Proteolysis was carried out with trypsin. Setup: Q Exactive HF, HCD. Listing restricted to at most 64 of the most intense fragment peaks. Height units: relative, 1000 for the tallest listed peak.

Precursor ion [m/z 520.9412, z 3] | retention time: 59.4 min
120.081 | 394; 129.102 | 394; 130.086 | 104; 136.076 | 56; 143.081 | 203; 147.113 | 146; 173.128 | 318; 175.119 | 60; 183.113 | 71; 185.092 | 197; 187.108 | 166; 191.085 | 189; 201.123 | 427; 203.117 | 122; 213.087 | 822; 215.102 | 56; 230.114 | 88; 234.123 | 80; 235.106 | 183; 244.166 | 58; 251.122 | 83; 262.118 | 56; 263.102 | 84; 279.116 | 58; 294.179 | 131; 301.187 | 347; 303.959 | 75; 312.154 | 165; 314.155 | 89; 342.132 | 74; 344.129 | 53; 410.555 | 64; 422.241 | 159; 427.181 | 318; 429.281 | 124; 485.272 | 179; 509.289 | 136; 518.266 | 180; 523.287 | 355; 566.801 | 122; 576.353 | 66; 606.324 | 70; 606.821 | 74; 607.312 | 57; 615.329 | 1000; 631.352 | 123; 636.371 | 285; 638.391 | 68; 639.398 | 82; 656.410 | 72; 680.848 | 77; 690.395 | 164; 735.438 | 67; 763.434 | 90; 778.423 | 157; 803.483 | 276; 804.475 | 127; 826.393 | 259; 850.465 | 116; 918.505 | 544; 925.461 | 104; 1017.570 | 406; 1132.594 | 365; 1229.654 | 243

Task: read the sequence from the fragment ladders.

Since the precursor at m/z 520.9412 has charge 3+, its neutral mass is 1559.802 Da.

y series, read from the C-terminus, starting from water plus a proton (19.018):
y1 147.113: +128.095 = K
y2 244.166: +97.053 = P
y3 301.187: +57.021 = G
y4 429.281: +128.094 = K
y5 576.353: +147.072 = F
y6 690.395: +114.042 = N
y7 803.483: +113.088 = L/I
y8 918.505: +115.022 = D
y9 1017.570: +99.065 = V
y10 1132.594: +115.024 = D
y11 1229.654: +97.060 = P
Mass difference, last y ion to MH+: 331.16 = a stretch of undetermined residues

What the steps support is (331.16 Da)PDVDLNFKGPK; they leave the rest open. L stands for leucine or isoleucine, which have the same mass.

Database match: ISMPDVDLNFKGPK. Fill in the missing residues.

ISM weighs 331.157, for the gap of 331.16.
The peptide's calculated mass is 1559.802 Da.

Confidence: 0.95
What each peak is: y11²⁺ = 615.329, internal-PD = 213.087, y8 = 918.505, b2 = 201.123, y9 = 1017.570, Imm-F = 120.081, y1-H2O = 129.102, y10 = 1132.594, y3 = 301.187, internal-PDVD = 427.181, a2 = 173.128, y7 = 803.483, y11 = 1229.654, internal-PD-CO = 185.092, internal-DV-CO = 187.108, internal-PDV = 312.154, y6 = 690.395, y1 = 147.113, y9²⁺ = 509.289, y4 = 429.281, y10²⁺ = 566.801, y1-NH3 = 130.086, b3-H2O = 314.155, internal-NF-CO = 234.123, y12²⁺ = 680.848, y11-NH3²⁺ = 606.821, b2-H2O = 183.113, y11-H2O²⁺ = 606.324, y5 = 576.353, y11³⁺ = 410.555, y2 = 244.166, internal-NF = 262.118, internal-DV = 215.102, internal-MPD = 344.129
Probably co-isolated: LKGADPEDVITGAFK [z=3] - y2 = 294.179, y4 = 422.241, b5 = 485.272, y5 = 523.287, y6 = 636.371, y7 = 735.438, b8 = 826.393, y8 = 850.465, b9 = 925.461